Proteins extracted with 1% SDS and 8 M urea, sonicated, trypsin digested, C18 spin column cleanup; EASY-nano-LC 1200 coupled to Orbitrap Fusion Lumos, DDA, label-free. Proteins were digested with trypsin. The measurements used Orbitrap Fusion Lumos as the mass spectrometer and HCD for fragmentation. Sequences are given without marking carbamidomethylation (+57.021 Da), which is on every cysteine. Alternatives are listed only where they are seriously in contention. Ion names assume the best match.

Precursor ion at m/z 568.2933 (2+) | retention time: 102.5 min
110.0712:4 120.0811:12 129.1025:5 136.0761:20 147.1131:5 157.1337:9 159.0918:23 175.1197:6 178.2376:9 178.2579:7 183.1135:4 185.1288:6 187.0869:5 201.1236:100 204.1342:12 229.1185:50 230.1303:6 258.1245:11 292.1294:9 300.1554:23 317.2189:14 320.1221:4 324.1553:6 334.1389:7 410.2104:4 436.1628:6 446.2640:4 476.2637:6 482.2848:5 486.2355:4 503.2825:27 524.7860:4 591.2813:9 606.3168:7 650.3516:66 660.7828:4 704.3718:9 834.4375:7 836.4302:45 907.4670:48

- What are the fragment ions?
  147.1131,y1
204.1342,y2
317.2189,y3
446.2640,y4
503.2825,y5
650.3516,y6
836.4302,y7
907.4670,y8
229.1185,b2
300.1554,b3
486.2355,b4
129.1025,y1-H2O
410.2104,y7-NH3++
201.1236,a2
157.1337,internal LA-CO
185.1288,internal LA
230.1303,internal AW-CO
258.1245,internal AW
334.1389,internal FGE
120.0811,imm F
159.0918,imm W

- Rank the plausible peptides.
  DLAWFGELGK [very high, 99%]

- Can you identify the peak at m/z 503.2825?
  m/z 503.2825 = y5; the last 5 residues (GELGK), charge 1+.

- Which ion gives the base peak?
  m/z 201.1236 is identified as a2, representing the first 2 residues (DL), charge 1+, minus CO.

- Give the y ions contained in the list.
  y1, y2, y3, y4, y5, y6, y7 and y8.